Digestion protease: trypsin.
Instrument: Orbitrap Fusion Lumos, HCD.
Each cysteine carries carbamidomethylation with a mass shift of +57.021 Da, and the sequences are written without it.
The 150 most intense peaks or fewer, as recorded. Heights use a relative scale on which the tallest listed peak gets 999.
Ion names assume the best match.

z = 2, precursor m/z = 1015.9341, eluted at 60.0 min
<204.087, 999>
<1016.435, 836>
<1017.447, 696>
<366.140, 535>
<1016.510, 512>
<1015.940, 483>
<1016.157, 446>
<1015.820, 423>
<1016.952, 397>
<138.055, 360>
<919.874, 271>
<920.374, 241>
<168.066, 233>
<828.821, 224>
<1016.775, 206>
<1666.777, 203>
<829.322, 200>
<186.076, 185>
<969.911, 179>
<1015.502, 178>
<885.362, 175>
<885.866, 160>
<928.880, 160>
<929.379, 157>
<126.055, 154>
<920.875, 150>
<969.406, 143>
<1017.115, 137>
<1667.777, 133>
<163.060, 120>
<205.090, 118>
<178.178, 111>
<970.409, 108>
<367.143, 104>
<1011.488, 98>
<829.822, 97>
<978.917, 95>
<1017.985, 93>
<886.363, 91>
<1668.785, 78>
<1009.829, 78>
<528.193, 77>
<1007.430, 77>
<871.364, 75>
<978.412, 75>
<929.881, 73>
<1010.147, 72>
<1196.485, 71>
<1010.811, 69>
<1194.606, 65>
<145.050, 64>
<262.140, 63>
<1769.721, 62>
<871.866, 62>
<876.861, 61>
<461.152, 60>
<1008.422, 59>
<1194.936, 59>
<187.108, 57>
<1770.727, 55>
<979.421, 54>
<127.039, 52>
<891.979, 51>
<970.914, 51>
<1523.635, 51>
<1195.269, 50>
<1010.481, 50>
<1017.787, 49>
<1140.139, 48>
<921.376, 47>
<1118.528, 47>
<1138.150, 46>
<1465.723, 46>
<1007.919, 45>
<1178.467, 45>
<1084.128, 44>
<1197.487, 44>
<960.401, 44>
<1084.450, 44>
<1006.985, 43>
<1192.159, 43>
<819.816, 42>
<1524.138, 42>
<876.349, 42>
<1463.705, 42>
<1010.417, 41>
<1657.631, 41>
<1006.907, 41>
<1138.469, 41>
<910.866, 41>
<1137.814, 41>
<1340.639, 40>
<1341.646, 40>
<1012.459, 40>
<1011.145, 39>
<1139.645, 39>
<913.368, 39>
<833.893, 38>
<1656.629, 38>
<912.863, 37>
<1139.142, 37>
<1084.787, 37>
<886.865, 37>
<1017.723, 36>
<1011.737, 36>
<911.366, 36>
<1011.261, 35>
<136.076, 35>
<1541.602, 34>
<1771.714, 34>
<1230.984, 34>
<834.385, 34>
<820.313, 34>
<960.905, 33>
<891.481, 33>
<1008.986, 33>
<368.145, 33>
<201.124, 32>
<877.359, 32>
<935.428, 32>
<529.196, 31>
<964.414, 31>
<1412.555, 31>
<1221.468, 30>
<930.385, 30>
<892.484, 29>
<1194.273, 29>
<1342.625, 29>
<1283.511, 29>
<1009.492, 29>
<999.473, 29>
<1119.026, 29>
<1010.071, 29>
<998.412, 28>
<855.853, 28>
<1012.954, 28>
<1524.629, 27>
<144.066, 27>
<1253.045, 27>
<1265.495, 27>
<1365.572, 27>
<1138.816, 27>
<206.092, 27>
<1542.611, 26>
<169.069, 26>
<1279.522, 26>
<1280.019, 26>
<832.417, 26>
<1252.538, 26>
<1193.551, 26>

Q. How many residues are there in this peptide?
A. It has 19 residues.

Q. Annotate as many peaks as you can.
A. y3 +SVG at 262.140, b11 at 1196.485, b12 +S at 1283.511, b13 +E at 1412.555, b14 +E at 1541.602, b15 +D at 1656.629, b15++ at 828.821, b16 +I at 1769.721, b16++ at 885.362, b17++ +S at 928.880, b18++ +V at 978.412, b11-H2O at 1178.467, b12-H2O at 1265.495, b15-H2O++ at 819.816, b16-H2O++ at 876.349, b17-H2O++ at 919.874, b18-H2O++ at 969.406, precursor-H2O++ at 1006.907, precursor-NH3++ at 1007.430, internal-SEED at 461.152, b15-H2O++ M+1 at 820.313, b15++ M+1 at 829.322, b15++ M+2 at 829.822, b16++ M+1 at 885.866, b16++ M+2 at 886.363, b16++ M+3 at 886.865, b17-H2O++ M+1 at 920.374, b17-H2O++ M+2 at 920.875, b17-H2O++ M+3 at 921.376, b17++ M+1 at 929.379, b17++ M+2 at 929.881, b17++ M+3 at 930.385, b18-H2O++ M+1 at 969.911, b18-H2O++ M+2 at 970.409, b18-H2O++ M+3 at 970.914, b18++ M+1 at 978.917, b18++ M+2 at 979.421, b11 M+1 at 1197.487, b14 M+1 at 1542.611, b15 M+1 at 1657.631, b16 M+1 at 1770.727

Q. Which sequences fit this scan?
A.
1. ESESSDHPPMVSEEDISVG | 0.99

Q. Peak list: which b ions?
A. b11, b12, b13, b14, b15, b16, b17 and b18.

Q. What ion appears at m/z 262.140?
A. Peak m/z 262.140 -> y3: the last 3 residues (SVG), charge 1+.